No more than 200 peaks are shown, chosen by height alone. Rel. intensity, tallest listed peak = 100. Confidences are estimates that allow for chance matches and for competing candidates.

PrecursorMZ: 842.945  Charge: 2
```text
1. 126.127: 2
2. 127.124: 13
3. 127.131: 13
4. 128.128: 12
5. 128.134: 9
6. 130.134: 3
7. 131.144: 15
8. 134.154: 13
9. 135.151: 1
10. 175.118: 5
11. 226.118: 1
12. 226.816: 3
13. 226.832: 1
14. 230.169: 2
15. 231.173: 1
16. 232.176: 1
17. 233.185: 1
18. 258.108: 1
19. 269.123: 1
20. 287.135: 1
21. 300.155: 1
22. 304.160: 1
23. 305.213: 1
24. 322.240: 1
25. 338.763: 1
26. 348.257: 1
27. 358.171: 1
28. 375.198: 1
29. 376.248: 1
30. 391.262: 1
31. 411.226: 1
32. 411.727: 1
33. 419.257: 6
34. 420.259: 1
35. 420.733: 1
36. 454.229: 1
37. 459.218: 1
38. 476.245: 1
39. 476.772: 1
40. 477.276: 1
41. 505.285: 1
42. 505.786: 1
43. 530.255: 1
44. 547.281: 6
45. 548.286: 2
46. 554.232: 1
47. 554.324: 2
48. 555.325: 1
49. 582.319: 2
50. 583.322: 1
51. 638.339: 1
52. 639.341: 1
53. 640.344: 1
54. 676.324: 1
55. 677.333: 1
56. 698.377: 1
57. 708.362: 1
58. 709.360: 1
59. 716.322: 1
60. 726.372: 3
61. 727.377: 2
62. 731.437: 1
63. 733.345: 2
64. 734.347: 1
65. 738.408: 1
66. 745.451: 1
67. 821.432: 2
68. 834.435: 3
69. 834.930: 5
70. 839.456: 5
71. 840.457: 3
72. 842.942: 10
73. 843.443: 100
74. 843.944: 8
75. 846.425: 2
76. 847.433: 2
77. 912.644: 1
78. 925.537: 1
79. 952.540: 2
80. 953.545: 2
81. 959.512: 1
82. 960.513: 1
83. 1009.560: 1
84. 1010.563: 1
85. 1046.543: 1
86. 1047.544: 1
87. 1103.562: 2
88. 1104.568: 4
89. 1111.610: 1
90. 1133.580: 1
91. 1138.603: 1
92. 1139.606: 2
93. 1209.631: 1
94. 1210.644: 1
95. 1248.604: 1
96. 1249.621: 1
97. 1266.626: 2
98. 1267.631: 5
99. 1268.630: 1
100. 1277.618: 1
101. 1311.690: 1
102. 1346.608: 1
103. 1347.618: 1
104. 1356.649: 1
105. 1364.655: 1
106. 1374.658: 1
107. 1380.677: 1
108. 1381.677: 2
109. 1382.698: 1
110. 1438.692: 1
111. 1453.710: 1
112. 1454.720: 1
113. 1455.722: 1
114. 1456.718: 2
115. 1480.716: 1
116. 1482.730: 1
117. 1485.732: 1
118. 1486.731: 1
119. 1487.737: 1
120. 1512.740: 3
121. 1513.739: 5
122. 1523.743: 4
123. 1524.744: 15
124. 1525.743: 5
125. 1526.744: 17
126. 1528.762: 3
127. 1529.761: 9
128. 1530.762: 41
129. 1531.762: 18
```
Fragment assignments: [(126.127, "reporter"), (127.124, "reporter"), (127.131, "reporter"), (128.128, "reporter"), (128.134, "reporter"), (130.134, "reporter"), (131.144, "reporter"), (134.154, "reporter"), (135.151, "reporter"), (175.118, "y1"), (258.108, "GEA internal"), (287.135, "y2-NH3"), (300.155, "IGE internal"), (304.160, "y2"), (305.213, "intact tag"), (358.171, "y3-NH3"), (375.198, "y3"), (391.262, "a1"), (419.257, "b1"), (420.259, "b1 13C"), (459.218, "y4-NH3"), (476.245, "y4"), (530.255, "y5-NH3"), (547.281, "y5"), (548.286, "y5 13C"), (554.324, "a2"), (555.325, "a2 13C"), (582.319, "b2"), (583.322, "b2 13C"), (639.341, "b3"), (640.344, "b3 13C"), (676.324, "y6"), (677.333, "y6 13C"), (698.377, "a4"), (708.362, "b4-H2O"), (709.360, "b4-H2O 13C"), (716.322, "y7-NH3"), (726.372, "b4"), (727.377, "b4 13C"), (733.345, "y7"), (734.347, "y7 13C"), (834.435, "precursor-NH3 2+"), (834.930, "precursor-NH3 2+ 13C"), (839.456, "b5"), (840.457, "b5 13C"), (842.942, "precursor 2+"), (846.425, "y8"), (847.433, "y8 13C"), (952.540, "b6"), (953.545, "b6 13C"), (959.512, "y9"), (960.513, "y9 13C"), (1009.560, "b7"), (1046.543, "y10"), (1047.544, "y10 13C"), (1103.562, "y11"), (1138.603, "b8"), (1209.631, "b9"), (1266.626, "y12")]
ID: [TMTpro]-NYGSLIGEATAER [99%]
Mods: a TMTpro tag on the N-terminus
Calculated mass: 1683.8753 Da
Intensity explained: 38%
Backbone bonds with an ion: 12 of 12
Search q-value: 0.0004
Order not fixed by the main ion series: none

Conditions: Enzyme used for proteolysis: trypsin. Mass spectrometer: Orbitrap Fusion Lumos.